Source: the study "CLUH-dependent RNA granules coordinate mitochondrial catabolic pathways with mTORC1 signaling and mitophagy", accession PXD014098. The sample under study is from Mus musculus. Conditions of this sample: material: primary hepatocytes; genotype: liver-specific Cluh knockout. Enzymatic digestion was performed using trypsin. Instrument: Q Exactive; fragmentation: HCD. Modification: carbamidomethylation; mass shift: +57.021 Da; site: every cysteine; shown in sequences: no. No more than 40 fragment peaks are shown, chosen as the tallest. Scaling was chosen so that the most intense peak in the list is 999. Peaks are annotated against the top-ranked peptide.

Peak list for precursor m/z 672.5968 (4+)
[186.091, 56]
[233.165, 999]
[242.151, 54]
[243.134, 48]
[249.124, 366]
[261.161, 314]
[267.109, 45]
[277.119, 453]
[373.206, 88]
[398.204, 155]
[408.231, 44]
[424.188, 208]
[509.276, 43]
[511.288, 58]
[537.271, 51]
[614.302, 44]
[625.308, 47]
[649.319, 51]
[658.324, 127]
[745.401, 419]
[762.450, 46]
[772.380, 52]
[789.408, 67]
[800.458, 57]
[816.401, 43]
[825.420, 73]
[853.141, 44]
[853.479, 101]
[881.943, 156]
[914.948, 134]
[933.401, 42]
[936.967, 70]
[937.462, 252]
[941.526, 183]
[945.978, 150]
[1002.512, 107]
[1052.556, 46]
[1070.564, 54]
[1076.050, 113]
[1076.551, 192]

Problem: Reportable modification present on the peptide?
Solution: None.

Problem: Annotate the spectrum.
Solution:
233.165 a2
242.151 internal-IQ
243.134 y2-H2O
249.124 internal-FE-CO
261.161 b2
267.109 internal-HE
277.119 internal-FE
373.206 y6++
398.204 y3
408.231 b3
424.188 internal-FEF
509.276 a4
511.288 y4
537.271 b4
614.302 internal-PHLHE
745.401 y6
789.408 y13++
816.401 y14-NH3++
881.943 y15++
936.967 y16-H2O++
937.462 y16-NH3++
941.526 y8
945.978 y16++
1002.512 y17++
1052.556 y9-H2O
1070.564 y9
1076.050 y18++
1076.551 y18++ isotope

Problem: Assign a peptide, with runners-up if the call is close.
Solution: FIFEFIQNADTYKEPVPHLHEL
Assignment confidence: 0.99

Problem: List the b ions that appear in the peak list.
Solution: b2, b3 and b4.